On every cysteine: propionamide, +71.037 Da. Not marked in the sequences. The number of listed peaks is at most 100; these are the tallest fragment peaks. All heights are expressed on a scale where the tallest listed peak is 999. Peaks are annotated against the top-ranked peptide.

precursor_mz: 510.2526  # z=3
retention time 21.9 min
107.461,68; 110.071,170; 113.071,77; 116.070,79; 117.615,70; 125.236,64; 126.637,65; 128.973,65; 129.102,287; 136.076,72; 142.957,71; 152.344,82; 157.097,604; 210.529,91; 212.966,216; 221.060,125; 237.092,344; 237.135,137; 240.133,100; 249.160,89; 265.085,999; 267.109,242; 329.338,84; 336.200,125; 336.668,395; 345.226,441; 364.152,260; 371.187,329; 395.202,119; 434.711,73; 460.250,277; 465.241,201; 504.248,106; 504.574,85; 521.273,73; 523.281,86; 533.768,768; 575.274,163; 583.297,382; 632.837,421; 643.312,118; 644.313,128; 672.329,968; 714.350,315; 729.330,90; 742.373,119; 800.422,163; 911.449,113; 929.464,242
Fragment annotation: imm H = 110.071, a2 = 237.092, internal VH = 237.135, b2 = 265.085, internal HE = 267.109, internal VVH = 336.200, y6++ = 336.668, y3 = 345.226, b3 = 364.152, internal HEK = 395.202, y4 = 460.250, y8++ = 465.241, precursor-H2O+++ = 504.248, precursor-NH3+++ = 504.574, y9++ = 533.768, y5 = 575.274, y10++ = 583.297, y11++ = 632.837, y6 = 672.329, y12++ = 714.350, b6 = 729.330, y7 = 800.422, y8-H2O = 911.449, y8 = 929.464
Top hit: TM[Dioxidation]VVHEKPDDLGR
How sure: probable, 90%
Mods: dioxidation on M2; Molecular formula: C63H105N19O23S; Explained intensity: 70%; Bond coverage: 10 of 12; Neutral mass: 1527.736 Da

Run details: This sample is of Bos taurus origin. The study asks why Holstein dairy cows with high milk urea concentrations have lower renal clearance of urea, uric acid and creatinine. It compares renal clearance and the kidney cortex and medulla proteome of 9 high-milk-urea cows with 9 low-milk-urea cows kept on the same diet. Conditions of this sample: strain: German Holstein; material: kidney cortex and medulla; medium: total mixed ration, 15% crude protein. Cleaved with trypsin. What were the spectra measured on? Q Exactive HF.